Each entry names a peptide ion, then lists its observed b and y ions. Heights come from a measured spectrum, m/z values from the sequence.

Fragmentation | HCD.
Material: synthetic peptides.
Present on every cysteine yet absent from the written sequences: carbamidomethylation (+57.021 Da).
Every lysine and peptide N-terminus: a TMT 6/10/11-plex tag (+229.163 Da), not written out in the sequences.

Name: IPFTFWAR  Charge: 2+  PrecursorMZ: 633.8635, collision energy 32
BEGIN PEAKS
1092.608; 5 <b7>,
1021.571; 5 <b6>,
924.473; 100 <y7>,
835.492; 13 <b5>,
827.420; 2 <y6>,
688.423; 5 <b4>,
680.352; 3 <y5>,
587.375; 2 <b3>,
579.304; 1 <y4>,
462.740; 2 <y7²⁺>,
343.254; 59 <b1>,
246.156; 1 <y2>,
175.119; 12 <y1>
END PEAKS

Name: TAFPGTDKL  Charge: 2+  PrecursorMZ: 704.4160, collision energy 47
BEGIN PEAKS
1077.614; 1 <y8>,
1006.577; 2 <y7>,
919.472; 3 <b7>,
859.509; 22 <y6>,
762.456; 7 <y5>,
705.434; 4 <y4>,
703.398; 5 <b5>,
646.376; 1 <b4>,
604.387; 6 <y3>,
549.323; 32 <b3>,
489.360; 46 <y2>,
402.255; 100 <b2>,
331.218; 86 <b1>
END PEAKS

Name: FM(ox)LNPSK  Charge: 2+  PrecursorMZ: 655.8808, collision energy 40
BEGIN PEAKS
935.486; 2 <b6>,
934.523; 2 <y6>,
787.488; 13 <y5>,
751.401; 6 <b4>,
674.403; 29 <y4>,
637.358; 3 <b3>,
560.361; 100 <y3>,
524.274; 11 <b2>,
463.308; 10 <y2>,
377.239; 44 <b1>,
376.276; 32 <y1>
END PEAKS

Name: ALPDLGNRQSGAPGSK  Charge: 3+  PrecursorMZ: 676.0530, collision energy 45
BEGIN PEAKS
1515.808; 1 <y13>,
960.531; 3 <y8>,
910.520; 6 <b7>,
863.476; 1 <y15²⁺>,
832.473; 8 <y7>,
806.934; 4 <y14²⁺>,
796.477; 6 <b6>,
758.407; 2 <y13²⁺>,
745.441; 6 <y6>,
739.455; 7 <b5>,
700.894; 13 <y12²⁺>,
688.419; 5 <y5>,
644.352; 2 <y11²⁺>,
626.371; 49 <b4>,
617.382; 55 <y4>,
533.814; 2 <b8²⁺>,
520.329; 16 <y3>,
511.344; 1 <b3>,
463.308; 7 <y2>,
414.291; 51 <b2>,
376.276; 15 <y1>,
309.195; 4 <y4²⁺>,
301.207; 100 <b1>
END PEAKS

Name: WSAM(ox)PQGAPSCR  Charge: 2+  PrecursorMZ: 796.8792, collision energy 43
BEGIN PEAKS
1003.487; 4 <b7>,
872.404; 79 <y8>,
775.352; 9 <y7>,
721.354; 21 <b4>,
647.293; 31 <y6>,
590.271; 17 <y5>,
574.319; 100 <b3>,
519.234; 64 <y4>,
503.282; 88 <b2>,
422.182; 6 <y3>,
416.250; 81 <b1>,
335.150; 19 <y2>,
175.119; 73 <y1>
END PEAKS

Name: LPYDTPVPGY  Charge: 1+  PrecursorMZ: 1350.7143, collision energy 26
BEGIN PEAKS
1169.640; 6 <b9>,
1112.619; 2 <b8>,
1015.566; 100 <b7>,
1008.467; 39 <y9>,
916.498; 6 <b6>,
819.445; 55 <b5>,
718.397; 86 <b4>,
633.324; 3 <y6>,
603.370; 9 <b3>,
532.277; 6 <y5>,
440.307; 2 <b2>,
343.254; 22 <b1>,
336.155; 12 <y3>
END PEAKS

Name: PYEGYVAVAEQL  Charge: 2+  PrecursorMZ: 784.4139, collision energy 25
BEGIN PEAKS
1308.667; 45 <b10>,
1179.625; 44 <b9>,
1108.588; 89 <b8>,
1009.519; 100 <b7>,
938.482; 45 <b6>,
839.414; 25 <b5>,
676.350; 3 <b4>,
619.329; 8 <b3>,
559.309; 3 <y5>,
490.286; 3 <b2>,
460.240; 11 <y4>,
389.203; 10 <y3>,
260.160; 47 <y2>,
132.102; 2 <y1>
END PEAKS

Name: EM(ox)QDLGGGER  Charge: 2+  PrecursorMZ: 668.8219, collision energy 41
BEGIN PEAKS
1033.482; 3 <b8>,
919.439; 1 <b6>,
862.418; 2 <b5>,
831.396; 10 <y8>,
749.334; 11 <b4>,
703.337; 9 <y7>,
634.307; 2 <b3>,
588.310; 100 <y6>,
506.248; 3 <b2>,
475.226; 13 <y5>,
418.204; 5 <y4>,
361.183; 4 <y3>,
359.213; 36 <b1>,
304.162; 3 <y2>,
175.119; 57 <y1>
END PEAKS

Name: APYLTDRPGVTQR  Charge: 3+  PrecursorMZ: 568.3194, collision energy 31
BEGIN PEAKS
890.482; 41 <b6>,
764.920; 41 <b12²⁺>,
701.875; 71 <y12²⁺>,
700.890; 18 <b11²⁺>,
674.407; 29 <b4>,
657.368; 82 <y6>,
650.367; 24 <b10²⁺>,
561.323; 41 <b3>,
523.795; 65 <b7²⁺>,
407.238; 100 <y7²⁺>,
329.188; 18 <y6²⁺>,
303.178; 6 <y2>,
301.207; 41 <b1>,
175.119; 47 <y1>
END PEAKS